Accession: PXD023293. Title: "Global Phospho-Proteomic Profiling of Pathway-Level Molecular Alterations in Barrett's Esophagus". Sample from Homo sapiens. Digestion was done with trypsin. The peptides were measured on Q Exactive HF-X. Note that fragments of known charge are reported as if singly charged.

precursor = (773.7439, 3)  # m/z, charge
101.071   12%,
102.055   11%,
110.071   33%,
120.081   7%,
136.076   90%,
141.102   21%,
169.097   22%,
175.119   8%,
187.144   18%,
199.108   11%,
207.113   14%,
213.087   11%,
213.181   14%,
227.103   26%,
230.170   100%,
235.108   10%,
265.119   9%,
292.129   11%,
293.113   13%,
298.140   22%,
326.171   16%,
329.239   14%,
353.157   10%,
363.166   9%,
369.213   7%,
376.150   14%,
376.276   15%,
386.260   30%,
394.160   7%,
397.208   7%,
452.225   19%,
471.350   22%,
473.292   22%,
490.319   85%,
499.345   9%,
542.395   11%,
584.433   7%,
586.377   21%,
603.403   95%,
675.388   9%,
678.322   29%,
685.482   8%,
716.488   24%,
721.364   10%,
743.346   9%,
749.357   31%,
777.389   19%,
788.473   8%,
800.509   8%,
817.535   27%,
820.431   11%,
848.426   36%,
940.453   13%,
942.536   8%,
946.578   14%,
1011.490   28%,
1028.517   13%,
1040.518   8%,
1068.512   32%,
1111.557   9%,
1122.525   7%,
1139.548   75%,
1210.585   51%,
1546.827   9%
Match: APEVSQHVYQAYETILK[TMT6plex]N [very high, 99%]
Formula: C102[13C]4H164N25[15N]O32
Monoisotopic mass: 2318.2110 Da
Intensity explained: 81%
Cleavages seen: 13 of 17
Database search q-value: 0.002
Protein: AP-1 complex subunit beta-1 (AP1B1, Q10567)
Species: Homo sapiens
Residues whose order the peaks leave open: A1-P2, S5-H7, K17-N18
Peak labels: 230.170: tag ion, 603.403: y3, 136.076: immonium Y, 490.319: y2, 1139.548: b10, 1210.585: b11, 848.426: b8, 110.071: immonium H, 749.357: b7, 678.322: b12-H2O++, 1011.490: b9, 817.535: y5, 227.103: int(PE), 716.488: y4, 298.140: b3, 169.097: b2, 471.350: int(LK[TMT6plex]), 473.292: y2-NH3, 141.102: a2, 586.377: y3-NH3, 452.225: int(VSQH), 326.171: int(PEV), 946.578: y6, 376.150: int(YET-H2O), 207.113: int(AY-CO), 293.113: int(YE), 101.071: immonium Q, 820.431: a8, 292.129: int(YQ), 102.055: immonium E, 199.108: int(PE-CO), 721.364: a7, 353.157: int(SQH), 235.108: int(AY), 265.119: int(YE-CO), 1111.557: a10, 363.166: int(YQA), 685.482: int(TILK[TMT6plex]), 800.509: y5-NH3, 397.208: b4, 394.160: int(YET), 584.433: int(ILK[TMT6plex]), 369.213: a4, 1122.525: b10-NH3